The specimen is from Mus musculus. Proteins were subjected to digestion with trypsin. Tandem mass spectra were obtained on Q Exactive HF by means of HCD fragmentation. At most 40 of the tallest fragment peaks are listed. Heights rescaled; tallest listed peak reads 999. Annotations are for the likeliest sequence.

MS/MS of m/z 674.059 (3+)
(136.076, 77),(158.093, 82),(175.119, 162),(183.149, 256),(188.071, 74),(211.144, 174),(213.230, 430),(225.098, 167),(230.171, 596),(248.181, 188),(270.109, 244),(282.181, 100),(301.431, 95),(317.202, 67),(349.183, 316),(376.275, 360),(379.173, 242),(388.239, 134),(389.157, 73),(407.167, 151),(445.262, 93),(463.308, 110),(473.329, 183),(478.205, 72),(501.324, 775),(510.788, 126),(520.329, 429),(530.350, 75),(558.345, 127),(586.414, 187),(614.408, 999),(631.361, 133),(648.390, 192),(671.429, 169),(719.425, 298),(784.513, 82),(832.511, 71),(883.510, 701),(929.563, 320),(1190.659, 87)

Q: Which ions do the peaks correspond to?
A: internal-IP-CO at 183.149, internal-IP at 211.144, whole tag at 230.171, internal-PGD at 270.109, internal-APL at 282.181, y1 at 376.275, b2 at 388.239, internal-PGDH at 407.167, y2 at 463.308, a3 at 473.329, internal-PGDHA at 478.205, b3 at 501.324, b8++ at 510.788, y3 at 520.329, a4 at 586.414, b4 at 614.408, y4-NH3 at 631.361, y4 at 648.390, y5 at 719.425, y6 at 832.511, b7 at 883.510, y7 at 929.563

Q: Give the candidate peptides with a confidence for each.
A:
1. [TMT6plex]-TGLIPGDHAPLAQGSK[TMT6plex]: 99%